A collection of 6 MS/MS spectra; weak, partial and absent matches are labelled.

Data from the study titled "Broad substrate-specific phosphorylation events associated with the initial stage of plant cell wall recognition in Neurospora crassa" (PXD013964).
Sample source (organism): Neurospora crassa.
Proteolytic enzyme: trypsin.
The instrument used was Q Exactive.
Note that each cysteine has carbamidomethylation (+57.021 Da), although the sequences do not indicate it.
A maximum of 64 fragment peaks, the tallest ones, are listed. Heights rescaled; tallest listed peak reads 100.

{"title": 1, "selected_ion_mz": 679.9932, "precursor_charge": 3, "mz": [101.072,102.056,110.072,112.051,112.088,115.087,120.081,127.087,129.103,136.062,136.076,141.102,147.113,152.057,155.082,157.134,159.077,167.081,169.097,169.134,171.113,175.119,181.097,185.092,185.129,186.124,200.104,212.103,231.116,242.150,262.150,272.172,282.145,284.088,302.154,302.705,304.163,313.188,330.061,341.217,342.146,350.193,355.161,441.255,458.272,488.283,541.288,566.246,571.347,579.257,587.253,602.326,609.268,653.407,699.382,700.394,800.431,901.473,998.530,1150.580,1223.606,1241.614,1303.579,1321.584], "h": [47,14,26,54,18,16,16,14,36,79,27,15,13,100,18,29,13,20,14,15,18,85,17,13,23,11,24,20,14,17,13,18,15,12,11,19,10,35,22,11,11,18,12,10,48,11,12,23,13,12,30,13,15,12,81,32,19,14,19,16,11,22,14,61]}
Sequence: IAQMVAASST(ph)PTTPNALER
Probability correct: 85%
Close rivals: IAQMVAASS(ph)TPTTPNALER, 5%; IAQMVAAS(ph)STPTTPNALER, 5%
The peaks do not settle the modification site.
Peaks accounted for (first sequence): 101.072 is imm. Q, 102.056 is imm. E, 112.088 is imm. R-NH3, 157.134 is a2, 175.119 is y1, 185.129 is b2, 242.150 is internal-VAA, 302.154 is internal-MVA, 304.163 is y2, 313.188 is b3, 350.193 is y6^2, 488.283 is y4, 541.288 is y10-H3PO4^2, 602.326 is y5, 699.382 is y6, 800.431 is y7, 901.473 is y8, 998.530 is y9, 1241.614 is b13-H3PO4, 1321.584 is b13-H2O

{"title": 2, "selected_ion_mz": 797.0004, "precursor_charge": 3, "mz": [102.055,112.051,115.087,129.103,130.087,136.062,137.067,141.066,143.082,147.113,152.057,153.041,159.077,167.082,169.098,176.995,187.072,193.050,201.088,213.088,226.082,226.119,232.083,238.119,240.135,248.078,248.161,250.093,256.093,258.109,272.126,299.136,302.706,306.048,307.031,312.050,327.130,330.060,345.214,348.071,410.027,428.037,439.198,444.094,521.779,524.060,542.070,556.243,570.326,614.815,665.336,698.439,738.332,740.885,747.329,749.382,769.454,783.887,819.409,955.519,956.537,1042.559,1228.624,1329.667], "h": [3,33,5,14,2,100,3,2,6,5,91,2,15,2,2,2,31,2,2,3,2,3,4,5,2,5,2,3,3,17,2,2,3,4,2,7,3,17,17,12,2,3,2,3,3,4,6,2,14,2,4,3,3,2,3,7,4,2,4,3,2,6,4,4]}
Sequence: DAAAS(ph)GTAS(ph)PATGESGEAKPQPTK
Probability correct: 80%
Close rivals: DAAASGT(ph)AS(ph)PATGESGEAKPQPTK, 20%
The peaks do not settle the modification site.
Peaks accounted for (first sequence): 102.055 is imm. E, 129.103 is y1-H2O, 130.087 is y1-NH3, 147.113 is y1, 159.077 is a2, 187.072 is b2, 248.161 is y2, 258.109 is b3, 345.214 is y3, 521.779 is y10^2, 556.243 is b7-H3PO4, 570.326 is y5, 614.815 is y12^2, 665.336 is y13^2, 749.382 is y15^2, 769.454 is y7, 783.887 is y16-H3PO4^2, 819.409 is y17-H3PO4^2, 955.519 is y9, 1042.559 is y10, 1228.624 is y12, 1329.667 is y13

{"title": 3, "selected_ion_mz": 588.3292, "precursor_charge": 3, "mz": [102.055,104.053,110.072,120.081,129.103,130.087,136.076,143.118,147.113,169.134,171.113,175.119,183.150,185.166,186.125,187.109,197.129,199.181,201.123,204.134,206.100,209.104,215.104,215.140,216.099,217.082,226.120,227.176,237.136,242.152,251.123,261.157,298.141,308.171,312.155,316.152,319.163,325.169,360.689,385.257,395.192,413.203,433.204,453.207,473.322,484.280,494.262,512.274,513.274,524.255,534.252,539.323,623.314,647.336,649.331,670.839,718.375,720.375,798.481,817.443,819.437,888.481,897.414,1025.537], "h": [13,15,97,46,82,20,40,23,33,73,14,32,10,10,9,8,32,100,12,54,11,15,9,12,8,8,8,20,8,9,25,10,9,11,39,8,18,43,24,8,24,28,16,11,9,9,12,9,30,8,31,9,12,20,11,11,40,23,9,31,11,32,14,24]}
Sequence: LLPVDTVHAVALTNDGK
Probability correct: 99%
Close rivals: n/a
Peaks accounted for: 110.072 is imm. H, 129.103 is y1-H2O, 130.087 is y1-NH3, 143.118 is internal-AV-CO, 147.113 is y1, 169.134 is internal-PV-CO, 171.113 is internal-AV, 186.125 is y2-H2O, 187.109 is y2-NH3, 197.129 is internal-PV, 199.181 is a2, 201.123 is internal-TV, 204.134 is y2, 209.104 is internal-HA, 215.104 is internal-VD, 215.140 is internal-LT, 216.099 is internal-TN, 217.082 is internal-DT, 227.176 is b2, 237.136 is internal-VH, 242.152 is internal-AVA, 298.141 is internal-VDT-H2O, 308.171 is internal-VHA, 312.155 is internal-PVD, 316.152 is internal-VDT, 319.163 is y3, 413.203 is internal-PVDT, 433.204 is y4, 453.207 is internal-DTVH, 512.274 is internal-PVDTV, 513.274 is y10^2, 534.252 is y5, 647.336 is y6, 649.331 is internal-PVDTVH, 670.839 is y13^2, 718.375 is y7, 720.375 is y14^2, 817.443 is y8, 888.481 is y9, 1025.537 is y10

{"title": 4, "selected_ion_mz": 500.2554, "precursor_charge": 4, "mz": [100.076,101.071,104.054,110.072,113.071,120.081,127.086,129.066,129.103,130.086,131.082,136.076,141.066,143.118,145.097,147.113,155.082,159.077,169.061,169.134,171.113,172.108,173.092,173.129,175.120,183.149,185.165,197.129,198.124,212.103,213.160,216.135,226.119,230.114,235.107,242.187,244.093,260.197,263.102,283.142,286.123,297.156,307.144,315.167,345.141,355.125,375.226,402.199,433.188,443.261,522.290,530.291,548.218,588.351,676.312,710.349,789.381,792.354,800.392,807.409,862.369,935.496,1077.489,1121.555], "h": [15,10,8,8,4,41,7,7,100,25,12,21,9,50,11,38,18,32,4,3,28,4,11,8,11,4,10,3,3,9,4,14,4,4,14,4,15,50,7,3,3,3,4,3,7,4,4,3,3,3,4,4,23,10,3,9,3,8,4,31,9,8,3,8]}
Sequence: VATGADFSKADKPGMFDLK
Probability correct: 99%
Close rivals: n/a
Peaks accounted for: 104.054 is imm. M, 120.081 is imm. F, 129.103 is y1-H2O, 130.086 is y1-NH3, 143.118 is a2, 147.113 is y1, 171.113 is b2, 212.103 is internal-ATG-H2O, 230.114 is internal-ATG, 242.187 is y2-H2O, 244.093 is internal-GAD, 260.197 is y2, 286.123 is internal-PGM, 315.167 is internal-KAD, 345.141 is internal-TGAD, 375.226 is y3, 402.199 is internal-SKAD, 433.188 is internal-PGMF, 443.261 is internal-KADK, 522.290 is y4, 548.218 is internal-PGMFD, 710.349 is y6, 789.381 is y7-H2O, 807.409 is y7, 935.496 is y8, 1121.555 is y10

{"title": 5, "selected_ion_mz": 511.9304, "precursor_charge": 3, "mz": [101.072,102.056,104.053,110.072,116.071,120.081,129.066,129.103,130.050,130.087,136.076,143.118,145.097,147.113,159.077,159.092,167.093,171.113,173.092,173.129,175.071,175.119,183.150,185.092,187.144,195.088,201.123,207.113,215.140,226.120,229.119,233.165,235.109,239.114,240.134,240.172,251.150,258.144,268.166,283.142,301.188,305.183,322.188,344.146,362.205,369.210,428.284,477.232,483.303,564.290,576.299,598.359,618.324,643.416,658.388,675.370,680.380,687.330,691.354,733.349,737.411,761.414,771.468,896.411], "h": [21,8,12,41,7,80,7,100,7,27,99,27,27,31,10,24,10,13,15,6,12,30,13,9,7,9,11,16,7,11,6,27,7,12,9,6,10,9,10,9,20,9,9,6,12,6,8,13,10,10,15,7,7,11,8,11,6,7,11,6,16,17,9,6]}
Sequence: TASAVEAAGTVVDSQK
Probability correct: 90%
Close rivals: n/a
Peaks accounted for: 101.072 is imm. Q, 102.056 is imm. E, 129.103 is y1-H2O, 130.087 is y1-NH3, 145.097 is a2, 147.113 is y1, 173.092 is b2, 258.144 is y2-NH3, 362.205 is y3, 477.232 is y4, 576.299 is y5, 675.370 is y6

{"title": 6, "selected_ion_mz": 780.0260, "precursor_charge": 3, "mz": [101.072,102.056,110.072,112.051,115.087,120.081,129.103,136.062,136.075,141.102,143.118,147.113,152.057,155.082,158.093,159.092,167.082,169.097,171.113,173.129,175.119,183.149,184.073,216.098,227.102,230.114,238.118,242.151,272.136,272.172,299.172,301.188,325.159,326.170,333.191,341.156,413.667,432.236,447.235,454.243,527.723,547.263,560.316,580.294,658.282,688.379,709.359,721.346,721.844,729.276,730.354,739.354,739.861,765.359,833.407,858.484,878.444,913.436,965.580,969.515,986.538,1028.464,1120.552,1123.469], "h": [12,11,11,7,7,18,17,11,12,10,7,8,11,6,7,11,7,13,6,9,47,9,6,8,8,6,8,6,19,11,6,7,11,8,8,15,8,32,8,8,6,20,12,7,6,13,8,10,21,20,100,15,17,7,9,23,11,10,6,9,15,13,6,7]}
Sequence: (pyro)-QRT(ph)GPGS(ph)PLDSIQGLQLNGTR
Probability correct: 80%
Close rivals: (pyro)-QRTGPGS(ph)PLDS(ph)IQGLQLNGTR, 20%
The peaks do not settle the modification site.
Peaks accounted for (first sequence): 101.072 is imm. Q, 158.093 is y1-NH3, 175.119 is y1, 299.172 is internal-IQG, 326.170 is internal-PLD, 333.191 is y3, 413.667 is b8-H3PO4^2, 447.235 is y4, 527.723 is b10-H3PO4^2, 560.316 is y5, 688.379 is y6, 729.276 is b7-H3PO4, 858.484 is y8, 969.515 is y9-NH3, 986.538 is y9